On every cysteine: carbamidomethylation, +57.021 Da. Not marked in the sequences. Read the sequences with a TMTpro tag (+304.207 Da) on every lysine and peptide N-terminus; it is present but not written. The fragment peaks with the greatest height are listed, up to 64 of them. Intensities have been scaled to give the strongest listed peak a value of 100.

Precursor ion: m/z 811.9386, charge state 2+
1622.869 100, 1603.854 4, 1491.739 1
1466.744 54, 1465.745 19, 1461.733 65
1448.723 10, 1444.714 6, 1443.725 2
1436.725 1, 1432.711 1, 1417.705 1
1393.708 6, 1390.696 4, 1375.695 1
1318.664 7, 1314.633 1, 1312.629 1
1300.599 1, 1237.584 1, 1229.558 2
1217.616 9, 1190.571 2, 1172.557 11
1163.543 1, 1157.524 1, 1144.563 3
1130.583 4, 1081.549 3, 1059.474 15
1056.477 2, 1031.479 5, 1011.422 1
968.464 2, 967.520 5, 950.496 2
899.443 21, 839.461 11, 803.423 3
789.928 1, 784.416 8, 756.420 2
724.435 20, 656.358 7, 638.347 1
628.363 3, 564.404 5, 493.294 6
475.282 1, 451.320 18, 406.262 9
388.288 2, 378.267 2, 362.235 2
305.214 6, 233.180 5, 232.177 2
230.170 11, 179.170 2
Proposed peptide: TSYQDCIK
ID confidence: 0.99
PTMs: only the fixed ones
Molecular formula: C58[13C]14H117N13[15N]4O22S
Calculated mass: 1621.8631 Da
Matched intensity: 55%
Measured neutral mass: 1621.863 Da
Residues the ladder does not order: none
Matched peaks:
1622.869 100 precursor, 1603.854 4 ?, 1491.739 1 ?
1466.744 54 ?, 1465.745 19 ?, 1461.733 65 ?
1448.723 10 ?, 1444.714 6 ?, 1443.725 2 ?
1436.725 1 ?, 1432.711 1 ?, 1417.705 1 ?
1393.708 6 ?, 1390.696 4 ?, 1375.695 1 ?
1318.664 7 ?, 1314.633 1 ?, 1312.629 1 ?
1300.599 1 ?, 1237.584 1 ?, 1229.558 2 ?
1217.616 9 y7, 1190.571 2 ?, 1172.557 11 b7
1163.543 1 ?, 1157.524 1 ?, 1144.563 3 a7
1130.583 4 y6, 1081.549 3 ?, 1059.474 15 b6
1056.477 2 ?, 1031.479 5 a6, 1011.422 1 ?
968.464 2 ?, 967.520 5 y5, 950.496 2 y5-NH3
899.443 21 b5, 839.461 11 y4, 803.423 3 precursor-NH3^2
789.928 1 ?, 784.416 8 b4, 756.420 2 a4
724.435 20 y3, 656.358 7 b3, 638.347 1 b3-H2O
628.363 3 a3, 564.404 5 y2, 493.294 6 b2
475.282 1 b2-H2O, 451.320 18 y1, 406.262 9 b1
388.288 2 ?, 378.267 2 a1, 362.235 2 ?
305.214 6 cleaved tag, 233.180 5 ?, 232.177 2 ?
230.170 11 ?, 179.170 2 ?

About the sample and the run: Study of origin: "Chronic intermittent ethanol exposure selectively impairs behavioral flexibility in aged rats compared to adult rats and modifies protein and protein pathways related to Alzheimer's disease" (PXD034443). The specimen is from Rattus norvegicus. The protein sample was treated with trypsin for digestion. Instrument of acquisition: Q Exactive HF.